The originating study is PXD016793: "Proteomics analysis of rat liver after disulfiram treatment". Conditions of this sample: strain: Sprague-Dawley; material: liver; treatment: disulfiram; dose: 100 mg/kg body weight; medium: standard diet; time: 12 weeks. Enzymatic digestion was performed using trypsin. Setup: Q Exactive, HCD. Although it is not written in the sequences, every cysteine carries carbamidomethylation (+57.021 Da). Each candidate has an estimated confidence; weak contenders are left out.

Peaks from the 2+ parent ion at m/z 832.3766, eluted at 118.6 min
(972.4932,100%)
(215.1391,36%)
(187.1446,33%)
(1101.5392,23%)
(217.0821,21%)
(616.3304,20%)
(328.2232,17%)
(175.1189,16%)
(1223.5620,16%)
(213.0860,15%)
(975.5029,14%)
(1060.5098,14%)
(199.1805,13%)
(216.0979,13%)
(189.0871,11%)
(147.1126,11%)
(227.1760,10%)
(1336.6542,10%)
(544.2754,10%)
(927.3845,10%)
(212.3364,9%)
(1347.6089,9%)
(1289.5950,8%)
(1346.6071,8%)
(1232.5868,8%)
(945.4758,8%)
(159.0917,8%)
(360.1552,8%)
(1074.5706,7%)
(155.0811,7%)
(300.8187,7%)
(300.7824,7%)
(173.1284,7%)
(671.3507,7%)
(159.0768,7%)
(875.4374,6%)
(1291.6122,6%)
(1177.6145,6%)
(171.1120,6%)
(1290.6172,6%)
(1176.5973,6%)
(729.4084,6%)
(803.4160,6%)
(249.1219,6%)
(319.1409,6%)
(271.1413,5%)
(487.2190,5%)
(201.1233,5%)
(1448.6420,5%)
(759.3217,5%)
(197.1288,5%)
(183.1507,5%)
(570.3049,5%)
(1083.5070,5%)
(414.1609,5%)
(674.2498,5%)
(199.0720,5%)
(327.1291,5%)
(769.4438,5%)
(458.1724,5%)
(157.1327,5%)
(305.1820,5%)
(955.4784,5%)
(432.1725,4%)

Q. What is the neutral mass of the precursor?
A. 1662.739 Da = 2 × (m/z − 1.00728).

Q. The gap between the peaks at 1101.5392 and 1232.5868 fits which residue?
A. The step is 131.0476; methionine (M) has residue mass 131.0405 and matches it.

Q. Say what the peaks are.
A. y1 (175.12) | y4 (570.30) | y5 (671.35) | y7 (875.44) | y8 (972.49) | y9 (1101.54) | y10 (1232.59) | y11 (1289.60) | y12 (1346.61) | b2 (217.08) | b5 (432.17) | y8-NH3 (955.48) | b2-H2O (199.07) | b5-H2O (414.16) | b7-H2O (674.25) | a2 (189.09) | int. TGG (216.10) | y12 13C (1347.61)

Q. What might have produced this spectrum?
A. SETGGMEPGFTFTFR
Confidence in the match: very strong, 99%